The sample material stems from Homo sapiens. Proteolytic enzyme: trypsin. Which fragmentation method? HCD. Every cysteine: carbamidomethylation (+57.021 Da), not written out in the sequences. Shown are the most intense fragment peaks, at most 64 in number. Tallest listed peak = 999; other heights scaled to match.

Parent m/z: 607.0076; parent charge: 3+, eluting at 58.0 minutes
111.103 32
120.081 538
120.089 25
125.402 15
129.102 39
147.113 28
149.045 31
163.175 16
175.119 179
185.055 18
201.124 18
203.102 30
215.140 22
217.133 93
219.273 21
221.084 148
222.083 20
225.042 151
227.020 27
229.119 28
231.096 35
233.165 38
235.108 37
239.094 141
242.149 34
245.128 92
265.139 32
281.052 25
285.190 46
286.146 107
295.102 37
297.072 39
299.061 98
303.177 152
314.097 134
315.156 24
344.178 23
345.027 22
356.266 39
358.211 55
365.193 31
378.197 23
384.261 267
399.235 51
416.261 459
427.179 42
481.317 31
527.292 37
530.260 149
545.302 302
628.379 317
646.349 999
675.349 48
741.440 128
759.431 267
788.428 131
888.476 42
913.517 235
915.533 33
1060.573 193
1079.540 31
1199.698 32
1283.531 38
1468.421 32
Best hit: KGVVPFLGDFLTELQR [99%]
Formula: C85H135N21O23 | Monoisotopic mass: 1818.0040 Da | Bond coverage: 11 of 15 | Protein match: Ral-GDS-related protein (RGL4, Q8IZJ4) | Neutral mass: 1818.001 Da | Order taken from the database: K1-V3, L7-D9
Fragment assignments: {"imm. F": 120.081, "y1": 175.119, "internal-TE-CO": 203.102, "internal-LT": 215.140, "internal-PF-CO": 217.133, "internal-TE": 231.096, "internal-LQ": 242.149, "internal-PF": 245.128, "b3": 285.190, "y2-NH3": 286.146, "y2": 303.177, "internal-LTE": 344.178, "a4": 356.266, "internal-PFL": 358.211, "b4": 384.261, "y3-NH3": 399.235, "y3": 416.261, "b5": 481.317, "y4-H2O": 527.292, "internal-PFLGD": 530.260, "y4": 545.302, "b6": 628.379, "y5": 646.349, "y6": 759.431, "y7-H2O": 888.476, "b9": 913.517, "b10": 1060.573}